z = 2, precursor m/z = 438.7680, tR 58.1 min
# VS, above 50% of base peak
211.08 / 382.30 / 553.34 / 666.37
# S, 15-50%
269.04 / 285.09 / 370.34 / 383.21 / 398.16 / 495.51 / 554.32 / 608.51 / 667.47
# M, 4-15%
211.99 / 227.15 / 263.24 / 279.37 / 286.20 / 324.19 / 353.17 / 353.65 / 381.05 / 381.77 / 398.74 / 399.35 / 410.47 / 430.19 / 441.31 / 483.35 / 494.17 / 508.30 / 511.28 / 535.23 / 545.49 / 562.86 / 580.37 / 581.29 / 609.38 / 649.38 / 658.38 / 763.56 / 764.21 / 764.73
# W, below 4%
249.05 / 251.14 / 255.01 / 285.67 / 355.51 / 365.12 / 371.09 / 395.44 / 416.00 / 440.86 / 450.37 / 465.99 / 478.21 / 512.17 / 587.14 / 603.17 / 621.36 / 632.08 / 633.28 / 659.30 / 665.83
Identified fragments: 211.08 (b2), 251.14 (y2-18), 269.04 (y2), 324.19 (b3), 382.30 (y7^2), 383.21 (y3), 553.34 (y5), 554.32 (y5 M+1), 608.51 (b6), 609.38 (b6 M+1), 649.38 (y6-17), 666.37 (y6), 667.47 (y6 M+1), 763.56 (y7)
Sequence: LPIIGNLH
Match probability: 0.40
Could also be: LPIIGNIH (prob. 0.40); LPILGNIH (prob. 0.05); LPLLGNIH (prob. 0.05)
Mass alone cannot separate the I and L versions.
Precursor neutral mass: 875.521 Da

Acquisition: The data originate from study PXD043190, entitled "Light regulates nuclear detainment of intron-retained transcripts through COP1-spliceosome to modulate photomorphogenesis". Sample origin: Arabidopsis thaliana. Recorded for this sample: genotype: DCS5 overexpression (YFP tag); treatment: immunoprecipitation bait DCS5 (YFP tag). Peptides were produced with trypsin as the protease. Mass spectrometer: Orbitrap Fusion. Fragmentation method: HCD. Low-resolution MS/MS; allow 0.5 m/z on fragment masses.